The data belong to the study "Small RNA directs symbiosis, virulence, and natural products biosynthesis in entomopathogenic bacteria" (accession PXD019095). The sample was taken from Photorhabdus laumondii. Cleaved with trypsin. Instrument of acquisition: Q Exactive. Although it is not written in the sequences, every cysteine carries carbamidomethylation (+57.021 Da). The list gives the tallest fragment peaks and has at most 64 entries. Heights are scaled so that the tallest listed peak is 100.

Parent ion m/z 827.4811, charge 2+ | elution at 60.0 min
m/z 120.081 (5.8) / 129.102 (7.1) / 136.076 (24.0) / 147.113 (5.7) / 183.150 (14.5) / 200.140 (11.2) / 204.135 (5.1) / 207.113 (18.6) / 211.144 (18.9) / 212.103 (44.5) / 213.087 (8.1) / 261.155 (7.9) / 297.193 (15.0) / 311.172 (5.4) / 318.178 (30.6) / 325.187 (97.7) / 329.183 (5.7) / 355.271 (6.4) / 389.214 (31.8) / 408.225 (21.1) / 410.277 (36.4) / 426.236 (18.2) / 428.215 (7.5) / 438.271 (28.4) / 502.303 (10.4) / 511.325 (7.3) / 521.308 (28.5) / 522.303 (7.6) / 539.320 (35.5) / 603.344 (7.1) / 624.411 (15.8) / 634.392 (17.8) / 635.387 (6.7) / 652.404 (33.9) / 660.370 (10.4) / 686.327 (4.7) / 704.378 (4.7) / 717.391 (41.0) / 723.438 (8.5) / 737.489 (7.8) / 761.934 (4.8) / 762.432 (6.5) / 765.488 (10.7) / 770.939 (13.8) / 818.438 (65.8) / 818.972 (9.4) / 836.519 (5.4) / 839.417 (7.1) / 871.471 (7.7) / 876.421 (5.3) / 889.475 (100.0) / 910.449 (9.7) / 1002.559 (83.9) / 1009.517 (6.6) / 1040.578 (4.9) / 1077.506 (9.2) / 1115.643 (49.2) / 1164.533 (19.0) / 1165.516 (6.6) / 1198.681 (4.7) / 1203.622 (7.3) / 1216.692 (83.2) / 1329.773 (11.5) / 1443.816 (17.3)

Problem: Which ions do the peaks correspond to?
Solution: 147.11 y1; 204.14 y2; 261.16 y3; 318.18 y4; 389.21 y5; 502.30 y6; 603.34 y7; 660.37 y8; 717.39 y9; 818.44 y10; 889.48 y11; 1002.56 y12; 1115.64 y13; 1216.69 y14; 1329.77 y15; 1443.82 y16; 770.94 y17^2+; 211.14 b2; 325.19 b3; 438.27 b4; 539.32 b5; 652.40 b6; 765.49 b7; 836.52 b8; 129.10 y1-18; 871.47 y11-18; 1198.68 y14-18; 761.93 y17-18^2+; 762.43 y17-17^2+; 521.31 b5-18; 634.39 b6-18; 183.15 a2; 297.19 a3; 410.28 a4; 511.33 a5; 624.41 a6; 737.49 a7; 818.97 precursor-17^2+; 212.10 internal-PN; 311.17 internal-NIT-18; 329.18 internal-NIT; 426.24 internal-PNIT; 522.30 b5-18 iso1; 635.39 b6-18 iso1

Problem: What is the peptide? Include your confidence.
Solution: LPNITLLATGGTIAGGGK
Confidence in the match: 99%

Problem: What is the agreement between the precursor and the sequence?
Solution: The theoretical value, m/z 827.4803, yields a relative error of +0.9 ppm.

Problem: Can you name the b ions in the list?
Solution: b2, b3, b4, b5, b6, b7 and b8.